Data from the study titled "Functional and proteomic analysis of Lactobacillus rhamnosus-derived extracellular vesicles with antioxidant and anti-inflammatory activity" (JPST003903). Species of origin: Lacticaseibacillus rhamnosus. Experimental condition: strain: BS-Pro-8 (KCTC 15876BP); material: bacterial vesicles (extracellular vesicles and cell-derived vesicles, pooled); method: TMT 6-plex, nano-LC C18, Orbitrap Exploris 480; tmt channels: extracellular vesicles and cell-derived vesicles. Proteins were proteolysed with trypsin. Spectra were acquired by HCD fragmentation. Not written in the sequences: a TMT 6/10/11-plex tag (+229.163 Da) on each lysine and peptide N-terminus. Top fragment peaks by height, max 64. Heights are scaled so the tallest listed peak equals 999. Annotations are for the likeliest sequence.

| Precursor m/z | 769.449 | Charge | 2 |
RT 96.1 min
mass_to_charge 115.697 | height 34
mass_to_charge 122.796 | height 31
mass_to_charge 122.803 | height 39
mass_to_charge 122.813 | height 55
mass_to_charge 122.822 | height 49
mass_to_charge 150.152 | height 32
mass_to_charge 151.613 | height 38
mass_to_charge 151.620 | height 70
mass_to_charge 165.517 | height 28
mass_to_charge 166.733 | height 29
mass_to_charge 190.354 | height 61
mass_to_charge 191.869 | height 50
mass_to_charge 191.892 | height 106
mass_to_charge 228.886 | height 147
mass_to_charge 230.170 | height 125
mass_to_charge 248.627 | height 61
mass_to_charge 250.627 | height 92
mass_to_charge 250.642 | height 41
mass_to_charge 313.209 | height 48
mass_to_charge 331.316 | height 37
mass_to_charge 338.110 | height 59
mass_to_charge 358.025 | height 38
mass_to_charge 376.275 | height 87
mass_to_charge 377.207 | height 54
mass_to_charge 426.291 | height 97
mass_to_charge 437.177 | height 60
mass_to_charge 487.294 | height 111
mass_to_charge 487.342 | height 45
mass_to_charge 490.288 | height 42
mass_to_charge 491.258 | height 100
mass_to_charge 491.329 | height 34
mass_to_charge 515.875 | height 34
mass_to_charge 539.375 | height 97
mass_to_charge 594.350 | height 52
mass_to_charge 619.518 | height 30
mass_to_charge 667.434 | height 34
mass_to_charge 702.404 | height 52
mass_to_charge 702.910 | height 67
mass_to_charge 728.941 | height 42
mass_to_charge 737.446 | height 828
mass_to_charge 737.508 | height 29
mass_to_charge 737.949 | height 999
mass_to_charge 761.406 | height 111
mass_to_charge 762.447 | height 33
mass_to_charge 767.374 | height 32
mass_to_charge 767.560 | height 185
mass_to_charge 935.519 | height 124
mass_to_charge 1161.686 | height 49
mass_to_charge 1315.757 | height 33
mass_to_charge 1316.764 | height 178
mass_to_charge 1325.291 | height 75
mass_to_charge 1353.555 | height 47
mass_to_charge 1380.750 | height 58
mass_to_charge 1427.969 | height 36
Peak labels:
ion	m/z
y(1) +K	376.275
y(3) +SM	594.350
y(7)	935.519
y(9) +LI	1161.686
b(1) +M[+15.9949]	377.207
b(2) +L	490.288
b(2)-CH4SO	426.291
b(3)-CH4SO	539.375
b(5)-CH4SO	667.434
prec-CH4SO^2	737.446
intact tag	230.170
prec-CH4SO^2 isotope	737.949
Candidates:
1) M[+15.9949]LIGANVSMK [90%]
Calculated mass: 1536.8774 Da; Taxon: Lacticaseibacillus rhamnosus